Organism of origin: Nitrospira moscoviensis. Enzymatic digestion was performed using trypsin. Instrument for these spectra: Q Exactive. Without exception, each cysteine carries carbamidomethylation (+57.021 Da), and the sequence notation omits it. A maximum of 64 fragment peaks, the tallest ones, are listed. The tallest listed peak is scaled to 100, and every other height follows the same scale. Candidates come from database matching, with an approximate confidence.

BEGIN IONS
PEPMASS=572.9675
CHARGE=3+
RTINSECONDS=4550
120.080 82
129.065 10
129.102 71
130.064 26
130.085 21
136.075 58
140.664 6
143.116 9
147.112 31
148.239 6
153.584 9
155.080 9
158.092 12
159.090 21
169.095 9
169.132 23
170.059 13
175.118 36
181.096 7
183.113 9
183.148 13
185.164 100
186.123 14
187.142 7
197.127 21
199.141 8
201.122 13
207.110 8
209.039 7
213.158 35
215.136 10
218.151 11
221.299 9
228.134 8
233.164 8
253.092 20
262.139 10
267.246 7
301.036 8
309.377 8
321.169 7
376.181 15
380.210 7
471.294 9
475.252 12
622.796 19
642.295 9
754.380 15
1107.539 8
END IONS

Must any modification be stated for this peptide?
No, none to report.

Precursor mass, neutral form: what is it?
In daltons, 1715.881, from (m/z − 1.00728) × 3.

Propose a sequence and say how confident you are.
LVLFHDEFQLVNDK [99%]

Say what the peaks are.
  147.112 y1
  262.139 y2
  376.181 y3
  475.252 y4
  1107.539 y9
  622.796 y10^2
  213.158 b2
  129.102 y1-H2O
  130.085 y1-NH3
  185.164 a2
  120.080 imm F

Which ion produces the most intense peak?
m/z 185.164 represents a2, namely the first 2 residues (LV), charge 1+, minus CO.